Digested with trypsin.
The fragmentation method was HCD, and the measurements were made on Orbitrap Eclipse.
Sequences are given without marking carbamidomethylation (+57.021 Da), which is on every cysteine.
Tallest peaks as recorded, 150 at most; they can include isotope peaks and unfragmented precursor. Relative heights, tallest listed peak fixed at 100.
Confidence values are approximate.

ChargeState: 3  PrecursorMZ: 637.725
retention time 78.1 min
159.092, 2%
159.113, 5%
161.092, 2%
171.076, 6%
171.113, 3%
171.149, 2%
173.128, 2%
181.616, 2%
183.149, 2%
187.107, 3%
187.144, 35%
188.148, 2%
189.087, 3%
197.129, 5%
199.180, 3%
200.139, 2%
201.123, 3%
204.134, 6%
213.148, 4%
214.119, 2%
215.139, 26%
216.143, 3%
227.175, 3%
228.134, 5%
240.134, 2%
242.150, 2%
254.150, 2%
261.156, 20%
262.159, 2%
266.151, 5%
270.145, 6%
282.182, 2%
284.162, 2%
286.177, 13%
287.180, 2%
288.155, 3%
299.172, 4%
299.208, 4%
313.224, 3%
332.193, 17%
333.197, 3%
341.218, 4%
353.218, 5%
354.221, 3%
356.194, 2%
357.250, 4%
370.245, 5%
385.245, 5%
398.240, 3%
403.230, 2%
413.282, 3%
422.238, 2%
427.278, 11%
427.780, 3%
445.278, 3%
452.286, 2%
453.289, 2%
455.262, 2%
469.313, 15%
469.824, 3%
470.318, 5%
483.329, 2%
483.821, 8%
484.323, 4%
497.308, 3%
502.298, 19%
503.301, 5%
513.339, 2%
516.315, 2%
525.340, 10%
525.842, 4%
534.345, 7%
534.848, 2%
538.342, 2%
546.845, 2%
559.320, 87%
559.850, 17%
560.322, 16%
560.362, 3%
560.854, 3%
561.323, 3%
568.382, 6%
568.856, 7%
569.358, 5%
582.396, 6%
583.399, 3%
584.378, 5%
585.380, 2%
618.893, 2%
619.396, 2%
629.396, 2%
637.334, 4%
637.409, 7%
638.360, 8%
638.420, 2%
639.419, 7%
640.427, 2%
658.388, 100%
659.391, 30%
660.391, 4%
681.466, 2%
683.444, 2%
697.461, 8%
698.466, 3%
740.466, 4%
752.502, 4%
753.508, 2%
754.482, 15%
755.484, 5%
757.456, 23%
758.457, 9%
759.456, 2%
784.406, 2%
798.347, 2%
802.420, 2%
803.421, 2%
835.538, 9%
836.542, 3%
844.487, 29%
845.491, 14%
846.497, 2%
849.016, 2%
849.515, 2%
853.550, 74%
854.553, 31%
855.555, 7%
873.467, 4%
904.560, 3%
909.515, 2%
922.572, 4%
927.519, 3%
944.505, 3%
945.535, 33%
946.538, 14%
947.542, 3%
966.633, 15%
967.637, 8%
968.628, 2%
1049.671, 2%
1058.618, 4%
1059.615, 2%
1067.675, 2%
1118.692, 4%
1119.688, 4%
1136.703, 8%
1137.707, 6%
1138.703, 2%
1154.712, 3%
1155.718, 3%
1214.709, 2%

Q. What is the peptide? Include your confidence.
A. TLAVKAIGVITSVVGGLAGGK
How sure: 99%

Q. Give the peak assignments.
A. 204.134: y2; 261.156: y3; 332.193: y4; 445.278: y5; 502.298: y6; 559.320: y7; 658.388: y8; 757.456: y9; 844.487: y10; 945.535: y11; 1058.618: y12; 1214.709: y14; 849.016: y19++; 215.139: b2; 286.177: b3; 385.245: b4; 513.339: b5; 584.378: b6; 697.461: b7; 754.482: b8; 853.550: b9; 427.278: b9++; 966.633: b10; 483.821: b10++; 1067.675: b11; 534.345: b11++; 1154.712: b12; 187.107: y2-NH3; 927.519: y11-H2O; 197.129: b2-H2O; 835.538: b9-H2O; 1049.671: b11-H2O; 525.340: b11-H2O++; 1136.703: b12-H2O; 568.856: b12-H2O++; 187.144: a2; 357.250: a4; 161.092: int. TS-CO; 171.076: int. TS-H2O; 171.113: int. AV; 189.087: int. TS; 200.139: int. KA; 214.119: int. VGG; 228.134: int. GGL; 242.150: int. AIG; 270.145: int. TSV-H2O; 288.155: int. TSV; 299.172: int. GGLA; 299.208: int. AVK; 313.224: int. KAI; 341.218: int. AIGV; 370.245: int. AVKA; 188.148: a2 isotope; 216.143: b2 isotope; 262.159: y3 isotope; 287.180: b3 isotope; 333.197: y4 isotope; 427.780: b9++ isotope; 484.323: b10++ isotope; 503.301: y6 isotope; 525.842: b11-H2O++ isotope; 534.848: b11++ isotope; 560.322: y7 isotope; 561.323: y7 2nd isotope; 569.358: b12-H2O++ isotope; 585.380: b6 isotope; 659.391: y8 isotope; 660.391: y8 2nd isotope; 698.466: b7 isotope; 755.484: b8 isotope; 758.457: y9 isotope; 759.456: y9 2nd isotope; 836.542: b9-H2O isotope; 845.491: y10 isotope; 846.497: y10 2nd isotope; 849.515: y19++ isotope; 854.553: b9 isotope; 855.555: b9 2nd isotope; 946.538: y11 isotope; 947.542: y11 2nd isotope; 967.637: b10 isotope; 1059.615: y12 isotope; 1137.707: b12-H2O isotope; 1138.703: b12-H2O 2nd isotope; 1155.718: b12 isotope
Looks chimeric with: EAAFRNIKTVAECLADELINAAK (4+), giving 403.230: y4; 516.315: y5; 629.396: y6; 802.420: b7; 873.467: y8; 944.505: y9